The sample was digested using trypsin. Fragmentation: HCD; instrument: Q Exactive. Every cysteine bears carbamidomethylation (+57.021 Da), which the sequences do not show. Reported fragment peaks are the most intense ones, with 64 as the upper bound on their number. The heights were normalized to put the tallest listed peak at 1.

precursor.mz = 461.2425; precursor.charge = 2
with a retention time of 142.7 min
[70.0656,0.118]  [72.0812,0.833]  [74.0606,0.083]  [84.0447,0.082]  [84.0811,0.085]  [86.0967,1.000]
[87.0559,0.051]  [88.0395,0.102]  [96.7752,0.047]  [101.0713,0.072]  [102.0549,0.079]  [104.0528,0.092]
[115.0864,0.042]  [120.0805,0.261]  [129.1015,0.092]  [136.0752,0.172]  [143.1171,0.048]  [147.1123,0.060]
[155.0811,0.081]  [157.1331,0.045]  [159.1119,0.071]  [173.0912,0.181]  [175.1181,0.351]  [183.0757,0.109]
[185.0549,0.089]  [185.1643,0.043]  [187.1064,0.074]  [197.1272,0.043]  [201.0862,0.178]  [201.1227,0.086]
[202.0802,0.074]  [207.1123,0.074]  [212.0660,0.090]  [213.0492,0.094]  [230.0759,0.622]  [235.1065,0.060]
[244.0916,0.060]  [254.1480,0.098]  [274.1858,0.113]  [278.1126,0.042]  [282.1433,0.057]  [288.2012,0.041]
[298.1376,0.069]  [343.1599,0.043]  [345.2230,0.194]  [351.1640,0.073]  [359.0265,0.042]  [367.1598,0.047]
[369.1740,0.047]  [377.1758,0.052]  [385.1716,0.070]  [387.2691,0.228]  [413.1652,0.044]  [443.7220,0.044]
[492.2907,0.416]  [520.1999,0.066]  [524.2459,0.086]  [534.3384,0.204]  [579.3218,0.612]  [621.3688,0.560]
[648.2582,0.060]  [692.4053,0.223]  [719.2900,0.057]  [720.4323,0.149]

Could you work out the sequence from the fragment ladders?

The 2+ precursor at m/z 461.2425 corresponds to a neutral mass of 920.470 Da.

y ions: C-terminus first, starting mass water plus a proton (19.018):
y1 175.1181: +156.1003 = R
y2 288.2012: +113.0831 = L/I
y3 345.2230: +57.0218 = G
y4 492.2907: +147.0677 = F
y5 579.3218: +87.0311 = S
y6 692.4053: +113.0835 = L/I
Interval from the last y ion to the full peptide (MH+): 229.07 = a gap, perhaps D + N

b series, read from the N-terminus, beginning at a proton (1.007):
b2 230.0759: +229.0686 = a gap, perhaps D + N
b3 343.1599: +113.0840 = L/I

Result: <gap 229.0686>LSFGLR, incomplete where a mass is shown. L is written for L/I.

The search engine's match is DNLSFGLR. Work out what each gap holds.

229.0686 = DN (calculated 229.070)
The peptide's calculated mass is 920.472 Da.

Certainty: 0.99
Interpreted peaks: 86.0967 (imm L/I) | 87.0559 (imm N) | 88.0395 (a1) | 120.0805 (imm F) | 175.1181 (y1) | 201.1227 (internal LS) | 202.0802 (a2) | 207.1123 (internal SF-CO) | 212.0660 (b2-H2O) | 213.0492 (b2-NH3) | 230.0759 (b2) | 235.1065 (internal SF) | 288.2012 (y2) | 343.1599 (b3) | 345.2230 (y3) | 413.1652 (b4-NH3) | 492.2907 (y4) | 579.3218 (y5) | 692.4053 (y6)